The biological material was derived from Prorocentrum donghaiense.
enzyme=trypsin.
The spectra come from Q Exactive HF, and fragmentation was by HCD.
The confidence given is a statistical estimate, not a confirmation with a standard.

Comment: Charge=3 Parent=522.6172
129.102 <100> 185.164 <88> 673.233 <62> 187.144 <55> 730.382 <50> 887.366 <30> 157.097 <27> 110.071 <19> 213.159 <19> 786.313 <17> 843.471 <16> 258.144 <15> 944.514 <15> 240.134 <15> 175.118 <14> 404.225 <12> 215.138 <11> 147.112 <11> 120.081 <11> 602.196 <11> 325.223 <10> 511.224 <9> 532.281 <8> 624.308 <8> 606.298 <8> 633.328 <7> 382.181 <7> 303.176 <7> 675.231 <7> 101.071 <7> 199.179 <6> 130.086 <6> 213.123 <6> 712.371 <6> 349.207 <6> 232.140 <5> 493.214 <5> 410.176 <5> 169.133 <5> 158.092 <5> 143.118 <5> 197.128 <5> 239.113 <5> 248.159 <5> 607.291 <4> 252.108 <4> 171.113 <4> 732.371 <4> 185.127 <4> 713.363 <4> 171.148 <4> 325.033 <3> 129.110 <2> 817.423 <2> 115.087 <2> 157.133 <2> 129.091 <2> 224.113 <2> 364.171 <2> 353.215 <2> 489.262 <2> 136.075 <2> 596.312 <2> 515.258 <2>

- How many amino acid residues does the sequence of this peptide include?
  15 amino acid residues.

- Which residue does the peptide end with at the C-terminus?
  Arginine, symbol R.

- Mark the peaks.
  {"imm Q": 101.07, "imm H": 110.07, "y1-NH3": 158.09, "y1": 175.12, "a2": 185.16, "b2": 213.16, "y2": 232.14, "y3": 303.18, "b4-H2O": 353.22, "y4": 404.23, "int(GTNH)": 410.18, "y5-NH3": 515.26, "y5": 532.28, "y6": 633.33, "y7-H2O": 712.37, "y7-NH3": 713.36, "y7": 730.38, "y8": 843.47, "y9": 944.51}

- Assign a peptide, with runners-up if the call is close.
  - VIGTNHTLPTQTAGR (99%)

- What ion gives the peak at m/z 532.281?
  What appears at m/z 532.281 is y5, namely the last 5 residues (QTAGR), charge 1+.

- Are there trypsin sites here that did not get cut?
  No missed sites.